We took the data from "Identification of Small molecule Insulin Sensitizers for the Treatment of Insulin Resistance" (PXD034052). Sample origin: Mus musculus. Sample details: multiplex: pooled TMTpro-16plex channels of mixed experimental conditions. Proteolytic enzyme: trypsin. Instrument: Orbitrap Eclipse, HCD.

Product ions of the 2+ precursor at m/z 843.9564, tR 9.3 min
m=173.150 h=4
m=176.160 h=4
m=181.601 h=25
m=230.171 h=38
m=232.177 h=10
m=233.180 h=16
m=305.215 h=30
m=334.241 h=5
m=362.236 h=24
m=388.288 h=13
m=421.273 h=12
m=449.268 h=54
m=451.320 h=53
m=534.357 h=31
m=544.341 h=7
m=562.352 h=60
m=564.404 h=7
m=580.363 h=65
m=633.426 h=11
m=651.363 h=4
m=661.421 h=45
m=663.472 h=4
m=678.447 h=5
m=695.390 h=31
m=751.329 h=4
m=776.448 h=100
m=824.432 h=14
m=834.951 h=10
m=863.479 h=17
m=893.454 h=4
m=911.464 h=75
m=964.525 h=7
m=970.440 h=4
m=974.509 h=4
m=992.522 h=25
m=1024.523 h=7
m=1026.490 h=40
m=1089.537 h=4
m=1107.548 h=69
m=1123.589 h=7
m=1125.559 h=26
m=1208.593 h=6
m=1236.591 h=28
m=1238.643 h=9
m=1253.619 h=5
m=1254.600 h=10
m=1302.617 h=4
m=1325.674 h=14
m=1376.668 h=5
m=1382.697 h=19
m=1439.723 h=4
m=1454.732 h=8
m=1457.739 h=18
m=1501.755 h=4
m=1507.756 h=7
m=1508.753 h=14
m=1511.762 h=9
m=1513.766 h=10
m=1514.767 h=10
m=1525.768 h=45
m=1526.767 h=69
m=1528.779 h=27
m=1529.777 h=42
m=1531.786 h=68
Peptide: [+304.2071]-GSIVDSEDEK[+304.2071] (very high)
Mods: a TMTpro tag on the N-terminus and a TMTpro tag on K10 | Monoisotopic mass: 1685.8969 Da | Precursor error: +0.8 ppm | Share of listed intensity explained: 63% | Backbone bonds with an ion: 9 of 9 | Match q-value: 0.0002 | From protein: WASH complex subunit 2 (Washc2, Q6PGL7) | Protein positions: 215-224 | Species: Mus musculus | Observed mass: 1685.898 Da
What each peak is: 451.320 = y1+, 580.363 = y2+, 695.390 = y3+, 824.432 = y4+, 911.464 = y5+, 1026.490 = y6+, 1125.559 = y7+, 1238.643 = y8+, 1325.674 = y9+, 362.236 = b1+, 449.268 = b2+, 562.352 = b3+, 661.421 = b4+, 776.448 = b5+, 863.479 = b6+, 992.522 = b7+, 1107.548 = b8+, 1236.591 = b9+, 893.454 = y5-H2O+, 544.341 = b3-H2O+, 974.509 = b7-H2O+, 1089.537 = b8-H2O+, 334.241 = a1+, 421.273 = a2+, 534.357 = a3+, 633.426 = a4+, 964.525 = a7+, 1208.593 = a9+, 834.951 = precursor-H2O++, 305.215 = cleaved tag